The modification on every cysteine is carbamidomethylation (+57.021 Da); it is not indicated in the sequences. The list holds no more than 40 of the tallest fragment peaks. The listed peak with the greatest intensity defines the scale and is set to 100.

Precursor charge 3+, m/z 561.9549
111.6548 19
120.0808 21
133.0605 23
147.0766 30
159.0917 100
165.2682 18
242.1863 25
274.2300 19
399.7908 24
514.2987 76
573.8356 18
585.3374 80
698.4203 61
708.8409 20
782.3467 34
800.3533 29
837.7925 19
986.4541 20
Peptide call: HYPVESSWIAPELR
Chance of being right: 90%
Alternatives: n/a
Elemental formula: C78H114N20O22
Calculated monoisotopic mass: 1682.8417 Da
Precursor mass error: +0.7 ppm
Matched intensity: 60%
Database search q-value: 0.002
Species: Homo sapiens
Peptide ends: one end was not made by the enzyme
Order taken from the database: H1-S7, P11-R14
Peaks accounted for: immonium W 159.0917; y_4 514.2987; y_5 585.3374; y_6 698.4203; b_7-H2O 782.3467; b_7 800.3533

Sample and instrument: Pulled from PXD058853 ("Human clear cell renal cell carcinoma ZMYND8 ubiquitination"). Species sampled: Homo sapiens. The protease here was trypsin. The instrument was LTQ Orbitrap Elite. These are deconvoluted peaks, so an ion of higher charge, the precursor included, can appear at its 1+ m/z.